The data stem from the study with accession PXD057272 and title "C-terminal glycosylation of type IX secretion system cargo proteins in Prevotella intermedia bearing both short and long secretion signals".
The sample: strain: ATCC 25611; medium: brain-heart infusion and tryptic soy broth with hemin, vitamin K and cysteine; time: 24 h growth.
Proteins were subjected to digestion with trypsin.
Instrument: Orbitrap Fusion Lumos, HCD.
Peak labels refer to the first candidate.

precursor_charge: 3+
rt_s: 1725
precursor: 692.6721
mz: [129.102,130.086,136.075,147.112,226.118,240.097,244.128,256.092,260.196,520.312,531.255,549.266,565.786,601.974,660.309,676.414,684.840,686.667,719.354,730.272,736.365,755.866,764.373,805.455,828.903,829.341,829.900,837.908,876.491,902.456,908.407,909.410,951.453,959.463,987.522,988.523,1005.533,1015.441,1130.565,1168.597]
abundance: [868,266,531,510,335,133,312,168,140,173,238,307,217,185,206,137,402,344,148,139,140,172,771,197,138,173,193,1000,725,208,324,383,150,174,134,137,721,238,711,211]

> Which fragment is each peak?
129.102 is y1-H2O, 130.086 is y1-NH3, 136.075 is Imm-Y, 147.112 is y1, 244.128 is internal DK, 256.092 is b3-H2O, 260.196 is y2, 520.312 is y4, 531.255 is b5-H2O, 549.266 is b5, 676.414 is y5, 686.667 is p-H2O^3, 755.866 is y13-NH3^2, 764.373 is y13^2, 805.455 is y6, 828.903 is y14-H2O^2, 837.908 is y14^2, 876.491 is y7, 908.407 is b9, 959.463 is y16^2, 987.522 is y8-H2O, 988.523 is y8-H2O+i, 1005.533 is y8, 1168.597 is y9

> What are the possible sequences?
1. GTDKFGTSNYEAERPYLK [high]

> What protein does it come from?
Peptidase M16 (CTM58_01135, A0A2M8TSA9), residues 93 to 110 (shared; other genes: 8).

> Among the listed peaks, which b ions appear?
b5 and b9.

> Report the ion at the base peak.
You are looking at y14^2 at m/z 837.908, which corresponds to the last 14 residues (FGTSNYEAERPYLK), charge 2+.